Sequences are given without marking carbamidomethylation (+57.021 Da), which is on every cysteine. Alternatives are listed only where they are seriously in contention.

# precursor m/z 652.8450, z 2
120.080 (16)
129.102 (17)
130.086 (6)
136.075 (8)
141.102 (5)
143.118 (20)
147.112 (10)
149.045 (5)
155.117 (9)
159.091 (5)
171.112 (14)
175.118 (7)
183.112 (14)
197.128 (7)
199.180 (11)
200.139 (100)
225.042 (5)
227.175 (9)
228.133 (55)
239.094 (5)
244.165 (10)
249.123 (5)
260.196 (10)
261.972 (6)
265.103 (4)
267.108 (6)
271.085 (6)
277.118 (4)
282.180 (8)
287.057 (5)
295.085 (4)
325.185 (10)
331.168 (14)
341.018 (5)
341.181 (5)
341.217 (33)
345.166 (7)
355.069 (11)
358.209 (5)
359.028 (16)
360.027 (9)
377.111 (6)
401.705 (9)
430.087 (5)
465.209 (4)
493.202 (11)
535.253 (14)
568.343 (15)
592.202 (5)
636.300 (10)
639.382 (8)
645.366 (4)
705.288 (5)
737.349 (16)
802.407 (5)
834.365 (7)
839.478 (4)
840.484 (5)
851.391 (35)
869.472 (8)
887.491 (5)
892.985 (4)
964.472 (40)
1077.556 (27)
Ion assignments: y1 +K (147.112), y2 +L (260.196), y4 +CD (535.253), y5 +T (636.300), y6 +T (737.349), y7 +N (851.391), y8 +L (964.472), y9 +L (1077.556), b2 +NL (228.133), b3 +L (341.217), b5 +LN (568.343), y1-H2O (129.102), y1-NH3 (130.086), y7-NH3 (834.365), a2 (200.139), internal-LL-CO (199.180), internal-LL (227.175), internal-TCD (377.111)
Best match: NLLLNTTCDLK (50%) or NLLINTTCDLK (50%)
I/L variants: identical fragment masses.
Measured neutral mass: 1303.675 Da

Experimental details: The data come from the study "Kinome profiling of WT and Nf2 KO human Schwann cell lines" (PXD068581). The sample was prepared from Homo sapiens. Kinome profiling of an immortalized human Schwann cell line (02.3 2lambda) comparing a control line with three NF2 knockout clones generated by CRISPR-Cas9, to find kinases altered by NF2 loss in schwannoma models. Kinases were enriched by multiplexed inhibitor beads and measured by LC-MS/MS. Cell lysates (1 mg protein) enriched on multiplexed kinase inhibitor beads (MIB), eluted, reduced, alkylated, trypsin digested, desalted; nanoLC C18 120-min gradient, Orbitrap data-dependent HCD MS/MS. Sample details: strain: hTERT ipn02.3 2lambda Schwann cell line; material: cultured Schwann cells; genotype: NF2 knockout; clone: NF2 knockout clone 3; medium: DMEM with 10% fetal bovine serum; extract: multiplexed kinase inhibitor bead (MIB) enrichment. Enzyme used for proteolysis: trypsin. The instrument in this experiment was Q Exactive HF; ions were fragmented by HCD.